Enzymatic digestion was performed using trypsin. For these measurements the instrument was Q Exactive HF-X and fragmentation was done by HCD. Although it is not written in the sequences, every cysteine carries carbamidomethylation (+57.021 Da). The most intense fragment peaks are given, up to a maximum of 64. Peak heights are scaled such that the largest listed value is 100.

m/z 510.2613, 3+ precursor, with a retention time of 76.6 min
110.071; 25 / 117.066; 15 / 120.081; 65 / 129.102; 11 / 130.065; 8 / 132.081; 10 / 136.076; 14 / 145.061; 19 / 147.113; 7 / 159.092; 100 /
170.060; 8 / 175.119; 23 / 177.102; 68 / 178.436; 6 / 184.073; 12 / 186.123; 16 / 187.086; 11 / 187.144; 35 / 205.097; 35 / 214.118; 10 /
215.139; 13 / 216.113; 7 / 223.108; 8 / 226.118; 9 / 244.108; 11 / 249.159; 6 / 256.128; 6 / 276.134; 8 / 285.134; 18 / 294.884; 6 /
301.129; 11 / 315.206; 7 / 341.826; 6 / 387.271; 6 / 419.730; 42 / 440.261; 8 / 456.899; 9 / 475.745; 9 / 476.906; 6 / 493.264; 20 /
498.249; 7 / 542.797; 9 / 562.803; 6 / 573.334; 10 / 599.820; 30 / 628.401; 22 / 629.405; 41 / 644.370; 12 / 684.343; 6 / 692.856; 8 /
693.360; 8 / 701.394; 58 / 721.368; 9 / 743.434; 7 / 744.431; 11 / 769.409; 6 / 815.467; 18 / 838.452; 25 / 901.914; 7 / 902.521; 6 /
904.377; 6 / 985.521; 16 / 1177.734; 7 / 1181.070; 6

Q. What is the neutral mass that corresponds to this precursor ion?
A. The m/z less the proton mass (1.00728), all multiplied by 3, is 1527.762 Da.

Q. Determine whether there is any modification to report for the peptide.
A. No, nothing to report.

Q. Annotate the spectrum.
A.
  175.119 y1
  387.271 y3
  573.334 y5
  644.370 y6
  701.394 y7
  838.452 y8
  419.730 y8^2
  985.521 y9
  493.264 y9^2
  542.797 y10^2
  599.820 y11^2
  692.856 y12^2
  721.368 y13^2
  145.061 b2
  684.343 y12-NH3^2
  117.066 a2
  186.123 internal NV-CO
  214.118 internal NV
  216.113 internal GW-CO
  244.108 internal GW
  285.134 internal FH
  301.129 internal WN
  498.249 internal NVFH
  110.071 imm(H)
  120.081 imm(F)
  159.092 imm(W)
  693.360 y12^2 isotope

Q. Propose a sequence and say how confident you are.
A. SGWNVFHGAGEVIR (0.99)

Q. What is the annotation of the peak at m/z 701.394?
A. The peak at m/z 701.394 is y7: the last 7 residues (GAGEVIR), charge 1+.

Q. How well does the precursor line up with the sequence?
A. The m/z calculates to 510.2600, so the error is +2.5 ppm.

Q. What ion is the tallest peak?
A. m/z 159.092 is labelled imm(W), which refers to the immonium ion of tryptophan.

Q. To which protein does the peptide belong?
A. Uncharacterized protein (A0A0F7SKN7), residues 29 to 42.